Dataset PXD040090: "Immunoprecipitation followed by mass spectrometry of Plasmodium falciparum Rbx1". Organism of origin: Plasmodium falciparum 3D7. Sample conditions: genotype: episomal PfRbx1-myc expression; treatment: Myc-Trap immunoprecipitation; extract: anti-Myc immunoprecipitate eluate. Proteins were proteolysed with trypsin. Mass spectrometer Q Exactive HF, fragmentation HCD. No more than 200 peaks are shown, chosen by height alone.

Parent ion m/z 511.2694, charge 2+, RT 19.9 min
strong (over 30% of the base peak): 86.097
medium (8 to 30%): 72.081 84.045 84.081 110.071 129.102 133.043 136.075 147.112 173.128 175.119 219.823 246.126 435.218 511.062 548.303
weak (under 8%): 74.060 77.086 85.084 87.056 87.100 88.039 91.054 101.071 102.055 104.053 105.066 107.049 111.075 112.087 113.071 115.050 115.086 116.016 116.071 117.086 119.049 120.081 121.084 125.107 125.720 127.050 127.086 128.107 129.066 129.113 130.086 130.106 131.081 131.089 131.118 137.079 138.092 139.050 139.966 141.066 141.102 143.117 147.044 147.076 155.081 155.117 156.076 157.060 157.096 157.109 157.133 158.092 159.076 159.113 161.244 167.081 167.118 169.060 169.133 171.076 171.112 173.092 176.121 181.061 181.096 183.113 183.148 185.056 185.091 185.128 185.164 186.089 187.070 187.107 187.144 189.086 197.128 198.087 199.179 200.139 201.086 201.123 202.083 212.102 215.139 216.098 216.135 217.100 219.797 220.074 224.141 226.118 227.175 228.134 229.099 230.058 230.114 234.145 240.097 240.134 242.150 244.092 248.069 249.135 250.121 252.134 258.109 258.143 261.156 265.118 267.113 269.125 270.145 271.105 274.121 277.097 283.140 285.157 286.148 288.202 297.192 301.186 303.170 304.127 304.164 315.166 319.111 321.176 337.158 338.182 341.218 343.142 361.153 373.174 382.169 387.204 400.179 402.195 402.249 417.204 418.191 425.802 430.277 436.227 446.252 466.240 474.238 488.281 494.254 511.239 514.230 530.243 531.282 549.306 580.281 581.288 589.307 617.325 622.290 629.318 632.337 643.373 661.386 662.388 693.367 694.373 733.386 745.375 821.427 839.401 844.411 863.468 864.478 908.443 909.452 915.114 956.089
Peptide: LSC[Carbamidomethyl]LLNSSK
Est. probability: 0.99
PTMs: carbamidomethylation on C3
Calculated mass: 1020.5274 Da
Precursor mass error: -3.1 ppm
Bond coverage: 8 of 8
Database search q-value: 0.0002
Precursor neutral mass: 1020.524 Da
Order taken from the database: none
Fragment assignments: 147.112 (y1), 234.145 (y2), 321.176 (y3), 435.218 (y4), 548.303 (y5), 661.386 (y6), 908.443 (y8), 201.123 (b2), 361.153 (b3), 474.238 (b4), 129.102 (y1-H2O), 130.086 (y1-NH3), 216.135 (y2-H2O), 417.204 (y4-H2O), 418.191 (y4-NH3), 643.373 (y6-H2O), 183.113 (b2-H2O), 343.142 (b3-H2O), 173.128 (a2), 315.166 (int. LNS), 341.218 (int. LLN), 387.204 (int. C[Carbamidomethyl]LL), 402.195 (int. LNSS), 84.081 (K-NH3 immonium), 86.097 (L/I immonium), 87.056 (N immonium), 133.043 (C(cam) immonium), 85.084 (K-NH3 immonium isotope), 87.100 (L/I immonium isotope), 130.106 (y1-H2O isotope), 131.089 (y1-NH3 isotope), 549.306 (y5 isotope), 662.388 (y6 isotope), 909.452 (y8 isotope)